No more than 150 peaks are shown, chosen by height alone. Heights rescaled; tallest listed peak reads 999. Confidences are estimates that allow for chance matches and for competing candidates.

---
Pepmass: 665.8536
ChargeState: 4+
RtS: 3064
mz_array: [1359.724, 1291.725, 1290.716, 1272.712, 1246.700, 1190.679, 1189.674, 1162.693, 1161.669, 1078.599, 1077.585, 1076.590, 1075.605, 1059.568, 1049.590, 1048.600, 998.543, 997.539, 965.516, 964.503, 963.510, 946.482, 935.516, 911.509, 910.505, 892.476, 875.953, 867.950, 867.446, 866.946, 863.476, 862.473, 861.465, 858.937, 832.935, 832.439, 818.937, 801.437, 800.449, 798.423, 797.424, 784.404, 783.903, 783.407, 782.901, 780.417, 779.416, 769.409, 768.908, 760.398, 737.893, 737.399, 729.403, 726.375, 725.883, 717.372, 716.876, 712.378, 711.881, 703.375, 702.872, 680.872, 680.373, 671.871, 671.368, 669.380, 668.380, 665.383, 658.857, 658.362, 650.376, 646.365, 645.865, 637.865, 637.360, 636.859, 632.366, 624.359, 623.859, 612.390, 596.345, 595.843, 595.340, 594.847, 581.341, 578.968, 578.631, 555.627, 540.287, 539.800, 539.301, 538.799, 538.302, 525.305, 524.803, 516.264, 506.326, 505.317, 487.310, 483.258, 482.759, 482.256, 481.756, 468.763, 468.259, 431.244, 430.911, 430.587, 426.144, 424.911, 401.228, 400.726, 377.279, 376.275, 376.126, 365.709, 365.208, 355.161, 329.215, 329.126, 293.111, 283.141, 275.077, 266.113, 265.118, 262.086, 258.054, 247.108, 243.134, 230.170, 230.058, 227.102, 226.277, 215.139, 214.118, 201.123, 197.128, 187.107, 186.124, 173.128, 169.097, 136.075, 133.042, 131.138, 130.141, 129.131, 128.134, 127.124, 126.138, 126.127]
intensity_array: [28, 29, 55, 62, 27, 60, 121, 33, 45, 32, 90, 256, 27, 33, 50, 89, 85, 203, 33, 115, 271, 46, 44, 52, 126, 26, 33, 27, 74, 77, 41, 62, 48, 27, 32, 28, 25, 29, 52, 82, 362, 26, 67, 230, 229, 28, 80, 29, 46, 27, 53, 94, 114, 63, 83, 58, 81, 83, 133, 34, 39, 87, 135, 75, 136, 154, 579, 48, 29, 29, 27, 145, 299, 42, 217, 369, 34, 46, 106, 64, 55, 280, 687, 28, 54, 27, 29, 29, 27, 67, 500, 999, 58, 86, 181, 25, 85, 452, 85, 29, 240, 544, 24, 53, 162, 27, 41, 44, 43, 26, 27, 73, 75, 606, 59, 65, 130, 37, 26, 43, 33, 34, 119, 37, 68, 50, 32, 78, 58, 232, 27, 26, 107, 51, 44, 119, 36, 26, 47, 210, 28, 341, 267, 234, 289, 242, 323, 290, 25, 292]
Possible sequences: {"[TMT6plex]-RVEDAYILTC[Carbamidomethyl]NVSLEYEK[TMT6plex]": "firm, 99%"}
Modified residues: a TMT 6/10/11-plex tag on the N-terminus, carbamidomethylation on C10 and a TMT 6/10/11-plex tag on K18 | Molecular formula: C112[13C]8H192N26[15N]2O37S | Error: -3.0 ppm | Cleavages seen: 14 of 17 | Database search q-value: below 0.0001 | Species: Homo sapiens
Fragment ions: 376.275 -> y1; 505.317 -> y2; 668.380 -> y3; 797.424 -> y4; 910.505 -> y5; 997.539 -> y6; 729.403 -> b4; 365.208 -> b4++; 800.449 -> b5; 400.726 -> b5++; 963.510 -> b6; 482.256 -> b6++; 1076.590 -> b7; 538.799 -> b7++; 1189.674 -> b8; 595.340 -> b8++; 1290.716 -> b9; 645.865 -> b9++; 725.883 -> b10++; 782.901 -> b11++; 832.439 -> b12++; 875.953 -> b13++; 487.310 -> y2-H2O; 779.416 -> y4-H2O; 946.482 -> b6-NH3; 1059.568 -> b7-NH3; 1272.712 -> b9-H2O; 636.859 -> b9-H2O++; 716.876 -> b10-H2O++; 866.946 -> b13-H2O++; 935.516 -> a6; 1048.600 -> a7; 169.097 -> int(VS-H2O); 173.128 -> int(SL-CO); 186.124 -> int(NV-CO); 187.107 -> int(VS); 197.128 -> int(LT-H2O); 201.123 -> int(SL); 214.118 -> int(NV); 215.139 -> int(LT); 243.134 -> int(LE); 262.086 -> int(TC[Carbamidomethyl]); 265.118 -> int(EY-CO); 293.111 -> int(EY); 376.126 -> int(TC[Carbamidomethyl]N); 133.042 -> imm(C(cam)); 136.075 -> imm(Y); 230.170 -> intact tag; 126.127 -> reporter; 127.124 -> reporter; 128.134 -> reporter; 129.131 -> reporter; 130.141 -> reporter; 131.138 -> reporter; 365.709 -> b4++ isotope; 377.279 -> y1 isotope; 401.228 -> b5++ isotope; 482.759 -> b6++ isotope; 483.258 -> b6++ 2nd isotope; 539.301 -> b7++ isotope; 539.800 -> b7++ 2nd isotope; 595.843 -> b8++ isotope; 596.345 -> b8++ 2nd isotope; 637.360 -> b9-H2O++ isotope; 637.865 -> b9-H2O++ 2nd isotope; 646.365 -> b9++ isotope; 669.380 -> y3 isotope; 717.372 -> b10-H2O++ isotope; 780.417 -> y4-H2O isotope; 783.407 -> b11++ isotope; 783.903 -> b11++ 2nd isotope; 784.404 -> b11++ 3rd isotope; 798.423 -> y4 isotope; 832.935 -> b12++ isotope; 867.446 -> b13-H2O++ isotope; 867.950 -> b13-H2O++ 2nd isotope; 911.509 -> y5 isotope; 998.543 -> y6 isotope; 1077.585 -> b7 isotope; 1190.679 -> b8 isotope; 1291.725 -> b9 isotope

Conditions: Sample species: Homo sapiens. The sample: strain: SaOS-2; material: osteosarcoma cells; tmt mix: MST4 overexpression and empty vector control, three replicates each. The proteins had been digested by trypsin. Measured on Orbitrap Fusion (HCD).